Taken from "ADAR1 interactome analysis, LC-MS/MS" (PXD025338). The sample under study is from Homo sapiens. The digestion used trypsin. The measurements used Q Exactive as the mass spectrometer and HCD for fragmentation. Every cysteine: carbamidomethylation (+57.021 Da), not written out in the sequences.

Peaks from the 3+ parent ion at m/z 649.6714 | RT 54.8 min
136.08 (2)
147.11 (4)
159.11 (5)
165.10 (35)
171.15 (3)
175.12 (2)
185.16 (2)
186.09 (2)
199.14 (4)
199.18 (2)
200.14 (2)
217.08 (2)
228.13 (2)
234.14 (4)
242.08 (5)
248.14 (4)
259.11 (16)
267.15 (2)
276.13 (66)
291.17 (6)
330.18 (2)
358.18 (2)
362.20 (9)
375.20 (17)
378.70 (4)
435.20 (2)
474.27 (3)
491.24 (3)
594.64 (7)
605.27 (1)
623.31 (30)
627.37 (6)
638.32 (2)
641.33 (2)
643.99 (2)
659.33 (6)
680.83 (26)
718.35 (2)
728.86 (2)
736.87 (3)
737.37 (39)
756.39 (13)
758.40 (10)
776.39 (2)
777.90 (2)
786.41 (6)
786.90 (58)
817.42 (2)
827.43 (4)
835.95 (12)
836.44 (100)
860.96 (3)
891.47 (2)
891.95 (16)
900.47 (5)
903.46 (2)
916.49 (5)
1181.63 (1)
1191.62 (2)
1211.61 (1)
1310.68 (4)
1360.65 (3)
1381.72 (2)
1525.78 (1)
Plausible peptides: {"FQVVINGREFPPAEAGSK via the M+1 peak": "strong"}
Elemental formula: C88H136N24O26 | Monoisotopic mass: 1945.0058 Da | Matched intensity: 45%
Annotated peaks: y1 (147.11) | internal VV-CO (171.15) | internal VV (199.14) | internal QV-CO (200.14) | internal QV (228.13) | y2 (234.14) | a2 (248.14) | b2-NH3 (259.11) | b2 (276.13) | y3 (291.17) | b3-NH3 (358.18) | y4 (362.20) | b3 (375.20) | y8²⁺ (378.70) | b4 (474.27) | y5 (491.24) | y12²⁺ (623.31) | y7-H2O (641.33) | y7 (659.33) | y14²⁺ (736.87) | y14²⁺ isotope (737.37) | y8 (756.39) | y15-NH3²⁺ (777.90) | y15²⁺ (786.41) | y16-NH3²⁺ (827.43) | y16²⁺ (835.95) | y17-NH3²⁺ (891.47) | y9 (903.46)